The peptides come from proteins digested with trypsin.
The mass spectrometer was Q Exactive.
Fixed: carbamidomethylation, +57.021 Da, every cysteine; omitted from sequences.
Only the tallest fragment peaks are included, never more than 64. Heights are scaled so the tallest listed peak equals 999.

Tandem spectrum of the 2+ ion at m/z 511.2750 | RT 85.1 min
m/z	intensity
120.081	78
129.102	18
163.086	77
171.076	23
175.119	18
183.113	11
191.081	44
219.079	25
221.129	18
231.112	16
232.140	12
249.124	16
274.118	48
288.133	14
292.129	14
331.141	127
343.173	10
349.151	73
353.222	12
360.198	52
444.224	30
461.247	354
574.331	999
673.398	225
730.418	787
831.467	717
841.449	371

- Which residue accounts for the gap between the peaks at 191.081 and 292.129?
  The separation is 101.048, consistent with threonine (T) at residue mass 101.048.

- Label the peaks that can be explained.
  y1 +R = 175.119, y2 +G = 232.140, y3 +Q = 360.198, y4 +T = 461.247, y5 +I = 574.331, y6 +V = 673.398, y7 +G = 730.418, y8 +T = 831.467, b1 +(+43.01)-F = 191.081, b2 +T = 292.129, b3 +G = 349.151, y3-NH3 = 343.173, y4-NH3 = 444.224, b2-H2O = 274.118, b3-H2O = 331.141, a1 = 163.086, Imm-F = 120.081

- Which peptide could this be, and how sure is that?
  (+43.01)-FTGVITQGR (0.85)

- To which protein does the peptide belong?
  Adipocyte enhancer-binding protein 1 (AEBP1, Q8IUX7), residues 454 to 462 (other genes whose proteins hold it: 1).

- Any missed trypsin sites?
  None present.

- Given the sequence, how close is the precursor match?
  By calculation the m/z is 511.2749, which means an error of +0.2 ppm.

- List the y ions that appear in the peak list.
  y1, y2, y3, y4, y5, y6, y7 and y8.